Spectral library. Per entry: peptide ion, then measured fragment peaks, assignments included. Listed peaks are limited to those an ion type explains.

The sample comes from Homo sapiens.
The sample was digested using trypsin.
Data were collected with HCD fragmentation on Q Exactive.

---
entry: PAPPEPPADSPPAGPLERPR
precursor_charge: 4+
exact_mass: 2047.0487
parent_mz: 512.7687
peak_mz: [158.092, 169.097, 175.119, 266.150, 272.172, 324.155, 363.203, 381.179, 399.234, 420.226, 448.258, 474.234, 492.245, 496.785, 536.796, 545.311, 588.829, 681.862, 682.365, 730.384, 975.544, 992.560]
I: [124, 718, 518, 201, 357, 1000, 115, 245, 146, 175, 114, 141, 560, 701, 170, 406, 621, 109, 127, 266, 183, 181]
label: ["y(1)-NH3", "b(2)", "y(1)", "b(3)", "y(2)", "internal-PPE", "b(4)", "internal-PPAD", "internal-LER", "internal-PPAGP", "y(8) 2+", "b(5)-H2O", "b(5)", "y(9) 2+", "y(10)-NH3 2+", "y(10) 2+", "y(11) 2+", "y(13) 2+", "y(13) 2+ M+1", "y(14) 2+", "y(9)-NH3", "y(9)"]
P(correct): 99%